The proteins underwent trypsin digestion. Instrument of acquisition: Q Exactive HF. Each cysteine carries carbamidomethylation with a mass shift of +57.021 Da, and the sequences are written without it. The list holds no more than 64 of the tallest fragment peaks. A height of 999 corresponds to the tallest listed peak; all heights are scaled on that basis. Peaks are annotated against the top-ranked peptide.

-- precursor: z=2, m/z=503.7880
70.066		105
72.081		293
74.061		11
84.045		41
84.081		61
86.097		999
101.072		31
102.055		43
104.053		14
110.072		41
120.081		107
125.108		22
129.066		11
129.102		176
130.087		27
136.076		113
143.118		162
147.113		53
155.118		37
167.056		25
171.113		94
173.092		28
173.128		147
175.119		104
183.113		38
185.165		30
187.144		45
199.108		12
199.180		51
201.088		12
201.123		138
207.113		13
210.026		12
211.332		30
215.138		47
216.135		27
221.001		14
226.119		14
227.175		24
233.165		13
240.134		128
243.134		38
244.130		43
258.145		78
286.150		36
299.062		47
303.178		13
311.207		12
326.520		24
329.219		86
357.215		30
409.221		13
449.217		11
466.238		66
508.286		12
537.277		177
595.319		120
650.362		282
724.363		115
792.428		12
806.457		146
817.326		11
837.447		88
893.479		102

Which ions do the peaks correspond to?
[(175.12, "y1 +R"), (303.18, "y2 +Q"), (466.24, "y3 +Y"), (537.28, "y4 +A"), (650.36, "y5 +I"), (806.46, "y7 +GV"), (893.48, "y8 +S"), (201.12, "b2 +LS"), (258.15, "b3 +G"), (357.22, "b4 +V"), (286.15, "y2-NH3"), (449.22, "y3-NH3"), (183.11, "b2-H2O"), (240.13, "b3-H2O"), (173.13, "a2"), (329.22, "a4"), (226.12, "internal SGV-H2O"), (244.13, "internal SGV"), (72.08, "imm(V)"), (84.05, "imm(Q-NH3)"), (86.10, "imm(L/I)"), (101.07, "imm(Q)"), (136.08, "imm(Y)")]

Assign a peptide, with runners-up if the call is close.
#1 LSGVIAYQR	confident

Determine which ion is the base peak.
The signal at m/z 86.097 is annotated imm(L/I): the immonium ion of leucine or isoleucine.

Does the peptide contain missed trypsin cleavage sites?
No, none.